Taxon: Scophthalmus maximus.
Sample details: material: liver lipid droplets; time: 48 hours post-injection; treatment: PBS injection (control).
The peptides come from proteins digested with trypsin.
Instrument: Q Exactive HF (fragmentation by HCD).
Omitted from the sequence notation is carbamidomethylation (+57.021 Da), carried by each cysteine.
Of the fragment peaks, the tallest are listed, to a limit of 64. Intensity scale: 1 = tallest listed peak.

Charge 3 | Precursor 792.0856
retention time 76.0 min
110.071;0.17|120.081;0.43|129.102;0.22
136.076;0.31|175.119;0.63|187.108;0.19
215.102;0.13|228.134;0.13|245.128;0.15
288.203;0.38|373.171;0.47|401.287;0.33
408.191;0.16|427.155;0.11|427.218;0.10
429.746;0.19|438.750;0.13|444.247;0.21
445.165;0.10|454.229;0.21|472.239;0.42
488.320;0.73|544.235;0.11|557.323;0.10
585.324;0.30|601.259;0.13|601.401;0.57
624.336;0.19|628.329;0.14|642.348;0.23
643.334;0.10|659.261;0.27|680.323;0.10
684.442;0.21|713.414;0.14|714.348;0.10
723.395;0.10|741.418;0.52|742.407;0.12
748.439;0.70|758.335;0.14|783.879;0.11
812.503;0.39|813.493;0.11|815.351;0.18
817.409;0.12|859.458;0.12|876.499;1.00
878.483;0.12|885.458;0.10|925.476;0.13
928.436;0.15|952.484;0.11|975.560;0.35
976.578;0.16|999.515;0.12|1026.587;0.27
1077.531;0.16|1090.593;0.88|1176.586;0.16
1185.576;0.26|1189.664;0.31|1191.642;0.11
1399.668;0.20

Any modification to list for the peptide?
Yep: oxidation on M19.

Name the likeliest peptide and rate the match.
SGLDVLGVGSGGGEVDVQM[Oxidation]LSLLR
Confidence in the match: high, 90%
Other possibilities: none close

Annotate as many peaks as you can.
175.119 = y1, 187.108 = int. DV-CO, 215.102 = int. DV, 228.134 = int. VQ, 288.203 = y2, 373.171 = b4, 401.287 = y3, 429.746 = y7-H2O^2+, 438.750 = y7^2+, 444.247 = a5, 454.229 = b5-H2O, 472.239 = b5, 488.320 = y4, 585.324 = b6, 601.401 = y5, 624.336 = b7-H2O, 642.348 = b7, 684.442 = y6-CH4SO, 713.414 = a8, 723.395 = b8-H2O, 741.418 = b8, 748.439 = y6, 812.503 = y7-CH4SO, 817.409 = y16^2+, 859.458 = y7-NH3, 876.499 = y7, 885.458 = b10, 975.560 = y8, 999.515 = b12, 1026.587 = y9-CH4SO, 1090.593 = y9, 1185.576 = b14, 1189.664 = y10, 1399.668 = b16